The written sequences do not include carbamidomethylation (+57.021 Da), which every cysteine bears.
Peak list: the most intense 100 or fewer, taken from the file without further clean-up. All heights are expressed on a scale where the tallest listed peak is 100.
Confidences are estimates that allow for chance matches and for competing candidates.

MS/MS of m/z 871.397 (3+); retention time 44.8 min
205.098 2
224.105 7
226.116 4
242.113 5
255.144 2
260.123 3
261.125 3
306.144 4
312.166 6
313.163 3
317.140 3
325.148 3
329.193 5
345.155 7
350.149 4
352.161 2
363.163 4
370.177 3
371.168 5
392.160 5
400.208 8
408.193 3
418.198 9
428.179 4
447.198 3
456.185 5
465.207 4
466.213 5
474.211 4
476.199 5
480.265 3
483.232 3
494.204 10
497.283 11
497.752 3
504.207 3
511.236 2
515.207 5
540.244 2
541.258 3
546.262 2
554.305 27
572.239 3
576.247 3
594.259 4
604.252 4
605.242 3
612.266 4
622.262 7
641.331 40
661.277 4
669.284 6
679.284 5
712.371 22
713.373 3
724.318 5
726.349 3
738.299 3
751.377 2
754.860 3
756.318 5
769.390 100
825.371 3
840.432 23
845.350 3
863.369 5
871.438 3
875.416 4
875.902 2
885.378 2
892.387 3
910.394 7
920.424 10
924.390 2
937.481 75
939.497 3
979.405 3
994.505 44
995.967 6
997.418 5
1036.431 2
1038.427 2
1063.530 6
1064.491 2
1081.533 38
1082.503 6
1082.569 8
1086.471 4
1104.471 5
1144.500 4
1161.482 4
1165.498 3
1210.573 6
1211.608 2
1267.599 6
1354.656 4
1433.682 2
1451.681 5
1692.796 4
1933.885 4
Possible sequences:
1) GFTGMQGPSGPSGPSGESGPAGASGPAGPR (high, 99%)
Modifications: none; Calculated monoisotopic mass: 2611.1721 Da; Share of listed intensity explained: 74%; Precursor neutral mass: 2611.169 Da; Order taken from the database: G1-F2, P8-S9, P11-S12, P26-A27, G28-R30
Ions assigned: y3 +GPR (329.193), y5 +PA (497.283), y6 +G (554.305), y7 +S (641.331), y8 +A (712.371), y9 +G (769.390), y10 +A (840.432), y11 +P (937.481), y12 +G (994.505), y12^2 (497.752), y13 +S (1081.533), y14 +E (1210.573), y15 +G (1267.599), y16 +S (1354.656), y17 +P (1451.681), y17^2 (726.349), y18^2 +G (754.860), y20 +PS (1692.796), y21^2 +G (875.416), y23 +PS (1933.885), y24^2 +G (995.967), b2 +GF (205.098), b3 +T (306.144), b4 +G (363.163), b5 +M (494.204), b6 +Q (622.262), b7 +G (679.284), b9 +PS (863.369), b12 +GPS (1104.471), b13 +G (1161.482), y2-NH3 (255.144), y3-NH3 (312.166), y5-NH3 (480.265), y9-H2O (751.377), y13-H2O (1063.530), y13-NH3 (1064.491), y17-H2O (1433.682), y22-NH3^2 (910.394), b4-H2O (345.155), b5-H2O (476.199), b6-H2O (604.252), b6-NH3 (605.242), b7-H2O (661.277), b9-H2O (845.350), b12-H2O (1086.471), a5 (466.213), internal GPA (226.116), internal GPS (242.113), internal PSGESG (515.207), y8 M+1 (713.373)

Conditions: The sample analysed here came from Oncorhynchus mykiss. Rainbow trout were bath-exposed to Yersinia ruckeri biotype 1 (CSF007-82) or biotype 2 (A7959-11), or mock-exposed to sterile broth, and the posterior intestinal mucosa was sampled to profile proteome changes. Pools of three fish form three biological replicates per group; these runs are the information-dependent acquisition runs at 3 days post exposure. Conditions of this sample: material: posterior intestinal mucosa; treatment: mock exposure (sterile tryptic soya broth); time: 3 days post exposure; extract: FASP tryptic digest. Proteins were cut into peptides with trypsin. Instrument used: TripleTOF 5600.